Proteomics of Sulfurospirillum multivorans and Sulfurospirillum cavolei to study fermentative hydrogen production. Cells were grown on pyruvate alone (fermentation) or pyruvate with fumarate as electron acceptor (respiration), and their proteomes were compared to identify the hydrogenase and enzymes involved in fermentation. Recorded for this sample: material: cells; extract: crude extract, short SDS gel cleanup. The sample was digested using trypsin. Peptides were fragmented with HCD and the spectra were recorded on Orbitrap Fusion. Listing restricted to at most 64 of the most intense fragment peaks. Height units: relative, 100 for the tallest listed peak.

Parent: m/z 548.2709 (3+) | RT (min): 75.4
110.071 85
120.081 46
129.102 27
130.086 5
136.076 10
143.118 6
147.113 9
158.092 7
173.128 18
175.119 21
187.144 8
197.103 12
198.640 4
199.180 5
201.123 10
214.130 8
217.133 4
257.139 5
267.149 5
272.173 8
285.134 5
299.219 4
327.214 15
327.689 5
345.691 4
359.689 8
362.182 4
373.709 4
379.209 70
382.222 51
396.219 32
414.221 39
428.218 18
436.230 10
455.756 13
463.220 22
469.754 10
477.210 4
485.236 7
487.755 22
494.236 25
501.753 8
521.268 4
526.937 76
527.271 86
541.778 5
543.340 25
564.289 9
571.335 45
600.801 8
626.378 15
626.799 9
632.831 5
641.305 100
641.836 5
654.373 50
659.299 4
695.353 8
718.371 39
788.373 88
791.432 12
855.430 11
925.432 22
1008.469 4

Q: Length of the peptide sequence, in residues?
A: Peptide length = 13 residues.

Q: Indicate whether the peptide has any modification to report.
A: Yes. To report: oxidation on M6.

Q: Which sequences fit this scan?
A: GRIPFM[Oxidation]HFFDGFR
Certainty: 99%

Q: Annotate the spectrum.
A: y5 = 641.305 | y6 = 788.373 | p-CH4SO³⁺+i = 527.271 | immonium H = 110.071 | p-CH4SO³⁺ = 526.937 | y3 = 379.209 | b6-CH4SO = 654.373 | immonium F = 120.081 | b5 = 571.335 | b6 = 718.371 | y4 = 494.236 | a5 = 543.340 | y7 = 925.432 | y7²⁺ = 463.220 | y1 = 175.119 | b7²⁺ = 428.218 | b3 = 327.214 | b2-NH3 = 197.103 | b7-CH4SO = 791.432 | b7 = 855.430 | b2 = 214.130 | b8²⁺ = 501.753 | b6²⁺ = 359.689 | y1-NH3 = 158.092 | int(HF) = 285.134 | int(HF-CO) = 257.139 | a3 = 299.219 | y8-CH4SO = 1008.469 | y3-NH3 = 362.182 | y4-NH3 = 477.210

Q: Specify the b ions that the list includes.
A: b2, b3, b5, b6, b7 and b8.

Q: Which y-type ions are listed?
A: y1, y3, y4, y5, y6 and y7.